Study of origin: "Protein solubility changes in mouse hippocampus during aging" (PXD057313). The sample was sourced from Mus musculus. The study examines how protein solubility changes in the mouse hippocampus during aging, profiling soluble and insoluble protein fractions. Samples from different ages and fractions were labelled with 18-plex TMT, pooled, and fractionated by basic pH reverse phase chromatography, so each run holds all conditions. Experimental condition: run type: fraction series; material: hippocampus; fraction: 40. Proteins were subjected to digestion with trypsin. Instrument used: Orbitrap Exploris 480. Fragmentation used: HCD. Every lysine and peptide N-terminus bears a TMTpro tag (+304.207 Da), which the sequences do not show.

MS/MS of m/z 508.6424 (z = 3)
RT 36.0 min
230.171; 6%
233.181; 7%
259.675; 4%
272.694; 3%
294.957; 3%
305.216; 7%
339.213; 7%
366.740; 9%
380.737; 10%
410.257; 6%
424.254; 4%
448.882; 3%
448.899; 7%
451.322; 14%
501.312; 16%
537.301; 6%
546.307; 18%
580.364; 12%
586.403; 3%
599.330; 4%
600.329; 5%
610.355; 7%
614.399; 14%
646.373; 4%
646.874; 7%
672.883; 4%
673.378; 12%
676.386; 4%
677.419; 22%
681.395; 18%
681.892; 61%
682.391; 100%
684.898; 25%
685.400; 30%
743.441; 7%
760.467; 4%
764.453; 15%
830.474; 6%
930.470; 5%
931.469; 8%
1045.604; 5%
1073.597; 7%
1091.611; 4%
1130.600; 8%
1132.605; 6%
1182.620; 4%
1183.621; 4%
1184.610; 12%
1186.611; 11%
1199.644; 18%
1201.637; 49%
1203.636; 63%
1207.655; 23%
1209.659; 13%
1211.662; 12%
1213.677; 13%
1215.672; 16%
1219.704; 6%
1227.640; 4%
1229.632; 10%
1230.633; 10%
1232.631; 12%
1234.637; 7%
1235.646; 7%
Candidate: GRIESPEK
Assignment confidence: very high, 99%
Other possibilities: -
Monoisotopic mass: 1522.8964 Da; Error: +5.9 ppm; Share of listed intensity explained: 19%; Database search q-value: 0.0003; Source protein: SLIT-ROBO Rho GTPase-activating protein 3 (Srgap3, Q812A2); Residues: 904-911; Organism: Mus musculus; Stretches of unproven order: G1-R2, I3-E4
Peak assignments: 259.675: b2++ | 305.216: tag ion | 339.213: y3++ | 380.737: b4++ | 424.254: b5++ | 451.322: y1+ | 501.312: b2-NH3+ | 537.301: b7++ | 580.364: y2+ | 614.399: b3-NH3+ | 677.419: y3+ | 743.441: b4-NH3+ | 760.467: b4+ | 764.453: y4+ | 830.474: b5-NH3+ | 1045.604: a7+ | 1073.597: b7+